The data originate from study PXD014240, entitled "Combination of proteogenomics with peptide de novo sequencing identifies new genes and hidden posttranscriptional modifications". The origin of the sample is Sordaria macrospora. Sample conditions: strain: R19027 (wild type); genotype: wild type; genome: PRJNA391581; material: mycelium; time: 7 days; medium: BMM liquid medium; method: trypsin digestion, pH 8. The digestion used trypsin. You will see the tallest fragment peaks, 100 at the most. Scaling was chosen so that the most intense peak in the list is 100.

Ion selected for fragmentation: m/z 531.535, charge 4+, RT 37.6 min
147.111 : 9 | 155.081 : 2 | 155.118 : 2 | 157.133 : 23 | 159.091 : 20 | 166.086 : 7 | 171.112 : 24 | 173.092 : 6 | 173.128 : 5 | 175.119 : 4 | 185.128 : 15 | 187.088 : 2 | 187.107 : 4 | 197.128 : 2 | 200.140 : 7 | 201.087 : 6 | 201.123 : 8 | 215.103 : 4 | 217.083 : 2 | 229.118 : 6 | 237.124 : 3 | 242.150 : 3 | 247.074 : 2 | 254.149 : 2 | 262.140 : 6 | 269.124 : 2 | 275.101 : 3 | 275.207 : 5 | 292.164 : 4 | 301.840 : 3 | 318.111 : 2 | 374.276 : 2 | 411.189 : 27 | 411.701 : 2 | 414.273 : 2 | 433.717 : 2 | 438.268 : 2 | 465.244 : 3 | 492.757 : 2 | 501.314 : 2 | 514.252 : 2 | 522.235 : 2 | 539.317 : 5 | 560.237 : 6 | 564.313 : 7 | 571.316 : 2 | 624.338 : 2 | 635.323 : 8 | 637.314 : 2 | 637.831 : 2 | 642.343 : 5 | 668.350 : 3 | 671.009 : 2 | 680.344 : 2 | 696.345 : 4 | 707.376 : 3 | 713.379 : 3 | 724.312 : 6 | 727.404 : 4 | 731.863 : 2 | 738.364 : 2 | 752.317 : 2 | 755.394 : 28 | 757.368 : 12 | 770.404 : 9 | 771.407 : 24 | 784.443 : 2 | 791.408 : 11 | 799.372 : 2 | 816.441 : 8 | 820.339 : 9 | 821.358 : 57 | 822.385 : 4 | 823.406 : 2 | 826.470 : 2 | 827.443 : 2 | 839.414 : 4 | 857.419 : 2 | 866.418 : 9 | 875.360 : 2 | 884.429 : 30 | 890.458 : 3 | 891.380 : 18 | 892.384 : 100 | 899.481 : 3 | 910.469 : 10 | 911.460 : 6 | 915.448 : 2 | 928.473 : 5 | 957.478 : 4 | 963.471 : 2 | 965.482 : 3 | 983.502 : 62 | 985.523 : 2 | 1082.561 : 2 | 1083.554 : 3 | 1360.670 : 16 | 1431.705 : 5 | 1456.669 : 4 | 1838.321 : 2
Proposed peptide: IAEAKELANTVVESETYKK
Match confidence: 99%
Mods: none
Molecular formula: C93H155N23O33
Intensity explained: 27%
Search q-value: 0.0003
Protein match: PH domain-containing protein (SMACR_00211, A0A8S9A1B3)
Taxon: Sordaria macrospora
Neutral mass: 2122.111 Da
Ions assigned: 147.111 = y1 | 157.133 = a2 | 185.128 = b2 | 275.207 = y2 | 433.717 = y7-H2O++ | 438.268 = y3 | 539.317 = y4 | 624.338 = b6-H2O | 642.343 = b6 | 668.350 = y5 | 738.364 = y6-NH3 | 755.394 = y6 | 826.470 = b8 | 866.418 = y7-H2O | 884.429 = y7 | 965.482 = y8-H2O | 983.502 = y8 | 1082.561 = y9